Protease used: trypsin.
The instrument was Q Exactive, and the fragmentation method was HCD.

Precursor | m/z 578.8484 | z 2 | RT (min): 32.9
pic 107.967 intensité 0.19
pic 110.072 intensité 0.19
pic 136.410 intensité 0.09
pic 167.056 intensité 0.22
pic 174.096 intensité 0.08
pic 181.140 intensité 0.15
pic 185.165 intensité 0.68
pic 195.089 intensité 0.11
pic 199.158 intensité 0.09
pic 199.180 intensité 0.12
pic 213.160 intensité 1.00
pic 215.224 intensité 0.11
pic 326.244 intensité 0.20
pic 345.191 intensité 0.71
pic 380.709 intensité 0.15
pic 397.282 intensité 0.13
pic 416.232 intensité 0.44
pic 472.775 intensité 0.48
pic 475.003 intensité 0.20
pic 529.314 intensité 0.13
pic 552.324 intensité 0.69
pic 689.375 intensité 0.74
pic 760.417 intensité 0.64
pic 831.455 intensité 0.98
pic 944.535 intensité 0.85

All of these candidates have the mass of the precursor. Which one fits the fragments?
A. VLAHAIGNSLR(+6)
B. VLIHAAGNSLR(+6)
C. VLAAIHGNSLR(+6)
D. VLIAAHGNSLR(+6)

D

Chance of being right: 99%
Ion assignments:
- imm(H), 110.072
- y1, 181.140
- a2, 185.165
- internal HG, 195.089
- b2, 213.160
- b3, 326.244
- y6 2+, 345.191
- y7 2+, 380.709
- b4, 397.282
- y8 2+, 416.232
- y9 2+, 472.775
- y10 2+, 529.314
- y5, 552.324
- y6, 689.375
- y7, 760.417
- y8, 831.455
- y9, 944.535